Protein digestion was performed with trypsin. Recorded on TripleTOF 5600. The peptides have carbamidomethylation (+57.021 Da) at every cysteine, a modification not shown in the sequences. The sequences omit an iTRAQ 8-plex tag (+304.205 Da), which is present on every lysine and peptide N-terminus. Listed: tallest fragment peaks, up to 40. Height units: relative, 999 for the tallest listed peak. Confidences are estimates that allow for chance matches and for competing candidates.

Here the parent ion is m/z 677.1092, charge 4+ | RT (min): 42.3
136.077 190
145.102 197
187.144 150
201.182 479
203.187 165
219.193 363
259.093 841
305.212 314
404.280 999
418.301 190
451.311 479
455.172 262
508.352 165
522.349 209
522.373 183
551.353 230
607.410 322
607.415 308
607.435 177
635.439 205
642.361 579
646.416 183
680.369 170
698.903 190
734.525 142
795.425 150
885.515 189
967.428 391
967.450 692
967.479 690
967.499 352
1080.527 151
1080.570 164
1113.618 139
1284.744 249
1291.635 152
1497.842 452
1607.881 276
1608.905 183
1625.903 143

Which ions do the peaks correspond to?
136.077: imm(Y)
305.212: intact tag
404.280: b1
551.353: b2
607.415: y2
642.361: y8^2+
698.903: y9^2+
795.425: b4
885.515: y4
967.479: b6
1080.570: b7
1113.618: y6
1291.635: b9-H2O
1497.842: y10
1607.881: y11-H2O
1608.905: y11-NH3
1625.903: y11

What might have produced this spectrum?
VFEDGDLQTLGLLDYDKR
Reliability: near certain, 99%

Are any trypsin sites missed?
The peptide has 1, after K17.

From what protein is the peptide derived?
carotenoid 9,10-dioxygenase (Ahy_B08g089822, A0A444XYY6), residues 175 to 192.

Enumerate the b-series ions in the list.
b1, b2, b4, b6 and b7.

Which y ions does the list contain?
y2, y4, y6, y8, y9, y10 and y11.